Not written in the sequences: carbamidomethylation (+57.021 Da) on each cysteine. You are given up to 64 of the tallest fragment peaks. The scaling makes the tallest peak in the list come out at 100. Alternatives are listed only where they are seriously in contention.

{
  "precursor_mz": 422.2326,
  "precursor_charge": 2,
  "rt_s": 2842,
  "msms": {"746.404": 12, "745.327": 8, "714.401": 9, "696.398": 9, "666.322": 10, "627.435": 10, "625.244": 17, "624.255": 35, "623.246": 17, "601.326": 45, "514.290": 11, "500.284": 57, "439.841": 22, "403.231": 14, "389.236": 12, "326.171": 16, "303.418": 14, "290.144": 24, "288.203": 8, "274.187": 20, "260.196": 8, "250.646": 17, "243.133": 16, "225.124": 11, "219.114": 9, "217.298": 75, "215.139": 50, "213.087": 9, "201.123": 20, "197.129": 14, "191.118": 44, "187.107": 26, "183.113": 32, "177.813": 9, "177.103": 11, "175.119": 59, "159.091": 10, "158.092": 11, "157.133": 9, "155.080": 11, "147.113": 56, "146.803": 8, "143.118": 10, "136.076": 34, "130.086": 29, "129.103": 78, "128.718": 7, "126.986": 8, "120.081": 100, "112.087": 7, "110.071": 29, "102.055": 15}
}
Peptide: EISPEIR, probability 60%; or LEEPSLR, probability 30%; or EIPISER, probability 10%
More than one sequence is compatible with the scan.
Observed mass: 842.451 Da
Fragment annotation for the first candidate: 175.12 is y1 | 215.14 is a2 | 601.33 is y5 | 243.13 is b2 | 102.06 is a1 | 158.09 is y1-NH3 | 514.29 is y4 | 225.12 is b2-H2O | 696.40 is y6-H2O | 714.40 is y6 | 288.20 is y2 | 112.09 is imm(R-NH3)

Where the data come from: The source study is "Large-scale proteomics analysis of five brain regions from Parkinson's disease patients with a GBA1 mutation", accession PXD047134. Taxonomy: Homo sapiens. Recorded for this sample: material: brain tissue; clinical group: idiopathic Parkinson's disease. Digested with trypsin. Acquired on Q Exactive HF with HCD.